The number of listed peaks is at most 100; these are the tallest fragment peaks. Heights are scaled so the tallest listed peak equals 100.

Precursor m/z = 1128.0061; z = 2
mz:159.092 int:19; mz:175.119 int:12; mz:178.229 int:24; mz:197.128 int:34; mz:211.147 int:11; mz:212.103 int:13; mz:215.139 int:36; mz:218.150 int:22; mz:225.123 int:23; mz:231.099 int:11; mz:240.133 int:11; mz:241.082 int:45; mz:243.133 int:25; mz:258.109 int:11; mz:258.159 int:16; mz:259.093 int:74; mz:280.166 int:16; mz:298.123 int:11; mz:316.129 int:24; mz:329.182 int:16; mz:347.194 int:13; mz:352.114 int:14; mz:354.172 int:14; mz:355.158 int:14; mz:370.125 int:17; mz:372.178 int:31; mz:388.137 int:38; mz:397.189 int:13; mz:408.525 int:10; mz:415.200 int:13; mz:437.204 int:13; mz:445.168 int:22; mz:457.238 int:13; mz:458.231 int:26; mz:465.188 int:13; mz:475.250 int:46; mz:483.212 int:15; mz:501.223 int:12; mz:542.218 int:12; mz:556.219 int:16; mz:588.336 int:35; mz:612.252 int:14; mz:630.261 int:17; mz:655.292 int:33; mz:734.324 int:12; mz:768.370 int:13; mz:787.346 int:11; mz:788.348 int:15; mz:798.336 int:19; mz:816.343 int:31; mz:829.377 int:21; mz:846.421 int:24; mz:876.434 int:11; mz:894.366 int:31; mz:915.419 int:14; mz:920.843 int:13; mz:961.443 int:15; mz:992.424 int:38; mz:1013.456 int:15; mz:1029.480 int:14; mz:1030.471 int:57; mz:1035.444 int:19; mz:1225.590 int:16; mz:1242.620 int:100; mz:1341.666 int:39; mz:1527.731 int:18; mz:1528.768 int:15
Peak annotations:
- 159.092: W immonium
- 215.139: a2
- 218.150: y2
- 225.123: b2-H2O
- 231.099: internal-EE-CO
- 241.082: internal-EE-H2O
- 243.133: b2
- 258.109: internal-QE
- 259.093: internal-EE
- 316.129: internal-EW
- 329.182: y3-H2O
- 347.194: y3
- 354.172: b3-H2O
- 370.125: internal-EEE-H2O
- 372.178: b3
- 388.137: internal-EEE
- 397.189: internal-EWV-H2O
- 415.200: internal-EWV
- 457.238: y4-H2O
- 458.231: y4-NH3
- 475.250: y4
- 483.212: b4-H2O
- 501.223: b4
- 556.219: y9-NH3²⁺
- 588.336: y5
- 612.252: b5-H2O
- 630.261: b5
- 788.348: a6
- 798.336: b6-H2O
- 816.343: b6
- 846.421: y7
- 915.419: b7
- 961.443: y8
- 1030.471: y9-H3PO4
- 1242.620: y11-H3PO4
- 1341.666: y12-H3PO4
Candidate: ELEEEWVIVS[Phospho]DEEIQEAK, probability 99%
Calculated mass: 2253.9930 Da; Matched intensity: 64%; Bond coverage: 12 of 17; Protein match: Ankyrin-2 (Ank2, Q8C8R3); Residues: 1553-1570; Organism: Mus musculus; Measured neutral mass: 2253.998 Da

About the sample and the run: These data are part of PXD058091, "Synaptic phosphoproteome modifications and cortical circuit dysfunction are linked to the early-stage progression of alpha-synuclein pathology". Derived from Mus musculus. Conditions of this sample: strain: C57; material: sensorimotor cortex homogenate; treatment: monomeric alpha-synuclein (control); time: 3 months post-injection; extract: phosphopeptide enrichment (PolyMAC). Digestion enzyme: trypsin. Run on Orbitrap Fusion Lumos, fragmented with HCD.